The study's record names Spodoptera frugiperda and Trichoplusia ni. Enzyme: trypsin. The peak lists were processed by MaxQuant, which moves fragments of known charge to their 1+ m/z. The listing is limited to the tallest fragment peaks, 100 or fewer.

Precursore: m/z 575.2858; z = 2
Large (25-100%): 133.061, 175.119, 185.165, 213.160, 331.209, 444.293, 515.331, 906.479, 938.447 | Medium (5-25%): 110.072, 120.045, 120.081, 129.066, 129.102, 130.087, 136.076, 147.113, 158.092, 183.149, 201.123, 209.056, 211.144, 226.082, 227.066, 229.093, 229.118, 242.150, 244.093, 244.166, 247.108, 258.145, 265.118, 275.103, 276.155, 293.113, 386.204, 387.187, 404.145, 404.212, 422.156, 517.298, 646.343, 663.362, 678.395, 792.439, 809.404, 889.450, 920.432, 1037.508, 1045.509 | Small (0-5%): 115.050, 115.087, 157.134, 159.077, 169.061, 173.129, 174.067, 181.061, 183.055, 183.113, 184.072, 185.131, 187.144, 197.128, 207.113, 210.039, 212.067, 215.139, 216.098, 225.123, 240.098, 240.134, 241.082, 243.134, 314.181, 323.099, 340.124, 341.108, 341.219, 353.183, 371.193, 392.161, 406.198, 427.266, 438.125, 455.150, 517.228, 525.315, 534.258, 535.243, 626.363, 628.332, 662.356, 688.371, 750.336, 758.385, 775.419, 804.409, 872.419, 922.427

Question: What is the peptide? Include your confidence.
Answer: DQNNYALGVR - 99%

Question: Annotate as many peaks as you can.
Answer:
175.119  y1
331.209  y3
444.293  y4
515.331  y5
678.395  y6
792.439  y7
906.479  y8
244.093  b2
158.092  y1-NH3
314.181  y3-NH3
427.266  y4-NH3
889.450  y8-NH3
226.082  b2-H2O
227.066  b2-NH3
340.124  b3-H2O
341.108  b3-NH3
455.150  b4-NH3
216.098  a2
242.150  internal ALG
341.219  internal ALGV
136.076  Y immonium

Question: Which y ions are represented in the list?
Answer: y1, y3, y4, y5, y6, y7 and y8.

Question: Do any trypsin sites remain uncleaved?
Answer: No, none.

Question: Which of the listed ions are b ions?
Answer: b2.

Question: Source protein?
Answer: Non-structural maintenance of chromosomes element 1 homolog (SFRICE_006009, A0A2H1WNW9, Spodoptera frugiperda), residues 148 to 157; the same sequence is also encoded elsewhere (other genes: 1).